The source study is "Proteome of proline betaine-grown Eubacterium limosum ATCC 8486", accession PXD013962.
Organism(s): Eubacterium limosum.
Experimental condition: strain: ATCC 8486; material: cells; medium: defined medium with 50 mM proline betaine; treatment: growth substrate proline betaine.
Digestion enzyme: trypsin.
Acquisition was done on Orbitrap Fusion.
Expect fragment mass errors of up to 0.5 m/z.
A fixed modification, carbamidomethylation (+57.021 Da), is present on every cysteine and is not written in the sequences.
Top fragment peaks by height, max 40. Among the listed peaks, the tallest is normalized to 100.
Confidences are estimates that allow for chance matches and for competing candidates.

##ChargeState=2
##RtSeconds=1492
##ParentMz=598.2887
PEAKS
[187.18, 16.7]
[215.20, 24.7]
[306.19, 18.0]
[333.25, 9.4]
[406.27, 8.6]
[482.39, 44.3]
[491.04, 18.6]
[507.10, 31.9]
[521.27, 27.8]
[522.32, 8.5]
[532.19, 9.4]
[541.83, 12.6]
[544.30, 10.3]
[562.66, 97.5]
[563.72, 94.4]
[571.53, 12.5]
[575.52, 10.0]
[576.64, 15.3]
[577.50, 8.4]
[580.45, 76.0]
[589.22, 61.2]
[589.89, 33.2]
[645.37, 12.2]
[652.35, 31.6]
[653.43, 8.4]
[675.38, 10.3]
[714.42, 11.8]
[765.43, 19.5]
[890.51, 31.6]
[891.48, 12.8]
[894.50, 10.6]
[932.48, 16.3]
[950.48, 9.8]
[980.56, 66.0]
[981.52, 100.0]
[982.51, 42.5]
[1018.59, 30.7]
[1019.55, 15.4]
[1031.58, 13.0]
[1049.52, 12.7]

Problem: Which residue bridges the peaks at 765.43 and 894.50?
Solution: That is a gap of 129.07, so it matches glutamate (E) (residue mass 129.04).

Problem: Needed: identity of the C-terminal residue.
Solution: The residue is lysine (K).

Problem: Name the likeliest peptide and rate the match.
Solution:
  ITSELMDMQK [0.99]

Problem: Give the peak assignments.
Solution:
- 187.18: a2
- 215.20: b2
- 406.27: y3
- 521.27: y4
- 522.32: y4 iso1
- 541.83: y9++
- 544.30: b5
- 589.22: precursor-H2O++
- 652.35: y5
- 653.43: y5 iso1
- 675.38: b6
- 765.43: y6
- 894.50: y7
- 981.52: y8
- 982.51: y8 iso1
- 1031.58: b9-H2O
- 1049.52: b9

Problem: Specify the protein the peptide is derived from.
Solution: Chaperone protein HtpG (htpG, A0AAC9W1V7), residues 370 to 379.